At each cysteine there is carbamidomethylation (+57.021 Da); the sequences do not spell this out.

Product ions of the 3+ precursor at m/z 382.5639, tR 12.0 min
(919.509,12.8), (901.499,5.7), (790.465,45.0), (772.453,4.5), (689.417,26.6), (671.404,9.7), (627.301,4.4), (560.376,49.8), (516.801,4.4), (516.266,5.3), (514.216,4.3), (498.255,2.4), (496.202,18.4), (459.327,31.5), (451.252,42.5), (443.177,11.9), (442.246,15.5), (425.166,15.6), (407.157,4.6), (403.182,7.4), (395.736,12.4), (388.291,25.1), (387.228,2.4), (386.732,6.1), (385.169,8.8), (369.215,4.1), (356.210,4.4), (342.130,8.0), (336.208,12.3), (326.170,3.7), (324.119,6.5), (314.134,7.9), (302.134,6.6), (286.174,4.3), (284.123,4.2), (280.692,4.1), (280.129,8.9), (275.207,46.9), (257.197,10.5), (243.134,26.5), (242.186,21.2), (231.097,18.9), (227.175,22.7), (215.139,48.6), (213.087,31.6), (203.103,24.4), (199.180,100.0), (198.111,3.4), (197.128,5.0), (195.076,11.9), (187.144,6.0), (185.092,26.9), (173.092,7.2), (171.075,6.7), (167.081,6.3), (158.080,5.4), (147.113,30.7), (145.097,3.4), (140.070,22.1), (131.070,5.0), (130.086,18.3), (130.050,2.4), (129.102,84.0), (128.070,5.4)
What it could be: {"LLETETALKK": "99%"}
Monoisotopic mass: 1144.6703 Da
Precursor error: -0.4 ppm
Matched intensity: 77%
Bonds covered: 9 of 9
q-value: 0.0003
From protein: Rho GTPase-activating protein 29 (Arhgap29, Q8CGF1)
Species: Mus musculus
Precursor neutral mass: 1144.670 Da
Order not shown by the fragments: none
Matched peaks: 147.113 is y1, 275.207 is y2, 388.291 is y3, 459.327 is y4, 560.376 is y5, 280.692 is y5++, 689.417 is y6, 790.465 is y7, 395.736 is y7++, 919.509 is y8, 516.801 is y9++, 227.175 is b2, 129.102 is y1-H2O, 130.086 is y1-NH3, 257.197 is y2-H2O, 671.404 is y6-H2O, 336.208 is y6-H2O++, 772.453 is y7-H2O, 386.732 is y7-H2O++, 901.499 is y8-H2O, 451.252 is y8-H2O++, 199.180 is a2, 145.097 is internal TA-CO, 173.092 is internal TA, 203.103 is internal ET-CO, 213.087 is internal ET-H2O, 215.139 is internal LE-CO, 231.097 is internal ET, 242.186 is internal LK, 243.134 is internal LE, 284.123 is internal ETA-H2O, 286.174 is internal TAL, 302.134 is internal ETA, 403.182 is internal TETA

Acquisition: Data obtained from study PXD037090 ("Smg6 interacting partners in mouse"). Source organism: Mus musculus. The sample: material: testis lysate; treatment: immunoprecipitation with anti-SMG7. For digestion, trypsin was used. MS2 spectra: HCD, acquired on LTQ Orbitrap Elite.